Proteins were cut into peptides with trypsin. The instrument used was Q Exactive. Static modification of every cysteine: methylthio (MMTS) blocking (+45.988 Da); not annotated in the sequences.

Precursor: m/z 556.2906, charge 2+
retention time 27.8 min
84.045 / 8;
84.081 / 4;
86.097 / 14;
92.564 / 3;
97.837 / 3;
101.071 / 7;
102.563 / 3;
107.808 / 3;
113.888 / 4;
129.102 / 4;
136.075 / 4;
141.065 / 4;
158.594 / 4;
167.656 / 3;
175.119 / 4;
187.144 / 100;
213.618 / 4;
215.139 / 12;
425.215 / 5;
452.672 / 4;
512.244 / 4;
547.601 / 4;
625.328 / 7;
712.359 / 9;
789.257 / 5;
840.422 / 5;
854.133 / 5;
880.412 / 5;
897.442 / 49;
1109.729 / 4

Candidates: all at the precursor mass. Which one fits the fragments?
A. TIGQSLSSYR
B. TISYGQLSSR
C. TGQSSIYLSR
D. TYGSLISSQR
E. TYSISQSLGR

The peptide is TIGQSLSSYR (A). Matched b and y ions stand at 8 for A, 3 for B, 1 for C, 1 for D and 1 for E.

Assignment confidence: confident, 99%
Fragment assignments: imm. Q-NH3 84.045, imm. L/I 86.097, imm. Q 101.071, imm. Y 136.075, y1 175.119, a2 187.144, b2 215.139, y3 425.215, y4 512.244, y5 625.328, y6 712.359, y7 840.422, y8-NH3 880.412, y8 897.442